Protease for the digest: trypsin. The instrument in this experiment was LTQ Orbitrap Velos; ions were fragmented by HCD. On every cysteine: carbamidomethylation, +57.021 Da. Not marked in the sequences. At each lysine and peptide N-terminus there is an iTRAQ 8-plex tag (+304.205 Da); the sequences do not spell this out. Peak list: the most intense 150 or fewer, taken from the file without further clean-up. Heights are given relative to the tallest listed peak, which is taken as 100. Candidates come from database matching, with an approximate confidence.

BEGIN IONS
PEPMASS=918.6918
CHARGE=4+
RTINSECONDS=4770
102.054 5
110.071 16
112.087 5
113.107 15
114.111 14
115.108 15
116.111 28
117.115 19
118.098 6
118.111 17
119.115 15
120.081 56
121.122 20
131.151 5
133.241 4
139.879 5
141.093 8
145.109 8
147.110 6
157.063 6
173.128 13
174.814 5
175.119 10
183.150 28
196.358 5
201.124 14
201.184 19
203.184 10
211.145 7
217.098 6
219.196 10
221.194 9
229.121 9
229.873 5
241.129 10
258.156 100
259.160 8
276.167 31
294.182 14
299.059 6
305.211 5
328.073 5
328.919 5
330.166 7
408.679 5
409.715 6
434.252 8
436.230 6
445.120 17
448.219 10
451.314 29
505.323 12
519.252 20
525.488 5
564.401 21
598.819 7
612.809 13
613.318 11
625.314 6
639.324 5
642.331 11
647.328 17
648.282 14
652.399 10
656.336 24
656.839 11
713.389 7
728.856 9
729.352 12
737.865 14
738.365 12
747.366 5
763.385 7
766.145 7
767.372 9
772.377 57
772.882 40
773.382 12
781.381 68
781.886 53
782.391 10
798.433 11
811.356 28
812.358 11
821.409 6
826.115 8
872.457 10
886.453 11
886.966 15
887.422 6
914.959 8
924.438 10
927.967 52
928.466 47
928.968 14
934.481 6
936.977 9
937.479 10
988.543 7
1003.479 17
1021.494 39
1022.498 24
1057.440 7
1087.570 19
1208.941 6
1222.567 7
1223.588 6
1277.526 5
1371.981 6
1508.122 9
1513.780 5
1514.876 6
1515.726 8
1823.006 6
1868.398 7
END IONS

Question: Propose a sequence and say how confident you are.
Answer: SLFGFSGSHSYSPITVESDFSNPLYEAGDTR - confident, 99%

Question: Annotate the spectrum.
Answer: imm. E = 102.054, imm. H = 110.071, imm. R-NH3 = 112.087, tag reporter = 113.107, tag reporter = 114.111, tag reporter = 115.108, tag reporter = 116.111, tag reporter = 117.115, tag reporter = 118.111, tag reporter = 119.115, tag reporter = 121.122, internal-TV-CO = 173.128, y1 = 175.119, internal-PI-CO = 183.150, internal-TV = 201.124, internal-PI = 211.145, internal-VE = 229.121, y2-H2O = 258.156, y2-H2O isotope = 259.160, y2 = 276.167, tag ion = 305.211, internal-TVE = 330.166, y4 = 448.219, b2 = 505.323, y5 = 519.252, b9^2 = 612.809, b9^2 isotope = 613.318, b10-H2O^2 = 647.328, y6 = 648.282, b3 = 652.399, b10^2 = 656.336, b10^2 isotope = 656.839, b11-H2O^2 = 728.856, b11-H2O^2 isotope = 729.352, b11^2 = 737.865, b11^2 isotope = 738.365, b12-H2O^2 = 772.377, b12-H2O^2 isotope = 772.882, b12-H2O^2 2nd isotope = 773.382, b12^2 = 781.381, b12^2 isotope = 781.886, b12^2 2nd isotope = 782.391, y7 = 811.356, y7 isotope = 812.358, b14^2 = 886.453, b14^2 isotope = 886.966, y8 = 924.438, b15-H2O^2 = 927.967, b15-H2O^2 isotope = 928.466, b15-H2O^2 2nd isotope = 928.968, b15^2 = 936.977, b15^2 isotope = 937.479, y9-H2O = 1003.479, y9 = 1021.494, y9 isotope = 1022.498, b8 = 1087.570, y11 = 1222.567, y11 isotope = 1223.588

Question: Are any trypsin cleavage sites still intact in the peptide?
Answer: No.

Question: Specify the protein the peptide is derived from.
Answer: Seizure 6-like protein 2 (Sez6l2, A6I9J3, Rattus norvegicus), residues 887 to 917.

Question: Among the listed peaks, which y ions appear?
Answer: y1, y2, y4, y5, y6, y7, y8, y9 and y11.

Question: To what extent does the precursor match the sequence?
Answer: Theory gives m/z 918.6915; the error is then +0.3 ppm.